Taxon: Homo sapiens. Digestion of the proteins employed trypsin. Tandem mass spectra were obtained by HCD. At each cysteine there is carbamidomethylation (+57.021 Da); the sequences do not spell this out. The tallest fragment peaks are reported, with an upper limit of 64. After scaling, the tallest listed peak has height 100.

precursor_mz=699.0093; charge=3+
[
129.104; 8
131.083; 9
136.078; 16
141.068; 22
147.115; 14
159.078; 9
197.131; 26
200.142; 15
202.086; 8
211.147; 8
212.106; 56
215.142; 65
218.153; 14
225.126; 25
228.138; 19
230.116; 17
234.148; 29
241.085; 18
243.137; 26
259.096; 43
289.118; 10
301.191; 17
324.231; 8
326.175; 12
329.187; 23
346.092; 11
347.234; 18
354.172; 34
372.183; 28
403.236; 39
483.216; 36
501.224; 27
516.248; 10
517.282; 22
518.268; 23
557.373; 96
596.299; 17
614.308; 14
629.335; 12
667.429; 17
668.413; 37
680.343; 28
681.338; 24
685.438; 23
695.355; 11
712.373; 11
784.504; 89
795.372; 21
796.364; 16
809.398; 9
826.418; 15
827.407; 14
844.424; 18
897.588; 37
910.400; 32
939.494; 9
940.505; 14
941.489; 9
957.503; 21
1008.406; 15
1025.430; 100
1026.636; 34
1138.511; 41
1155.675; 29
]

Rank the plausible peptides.
GTAVSNSLNILDDDYNGQAK (0.99)

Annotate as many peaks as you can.
y1-H2O (129.104) | a2 (131.083) | immonium Y (136.078) | b2-H2O (141.068) | y1 (147.115) | b2 (159.078) | y2-H2O (200.142) | b3-H2O (212.106) | y2 (218.153) | b3 (230.116) | internal SNS (289.118) | a4 (301.191) | b4 (329.187) | internal DDD (346.092) | y4 (403.236) | y5 (517.282) | y6 (680.343) | b8-H2O (712.373) | y7 (795.372) | b9-H2O (826.418) | b9-NH3 (827.407) | b9 (844.424) | y8 (910.400) | b10-H2O (939.494) | b10 (957.503) | y9-NH3 (1008.406) | y9 (1025.430) | y10 (1138.511)

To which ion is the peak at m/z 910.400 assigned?
That peak, m/z 910.400, is y8: the last 8 residues (DDYNGQAK), charge 1+.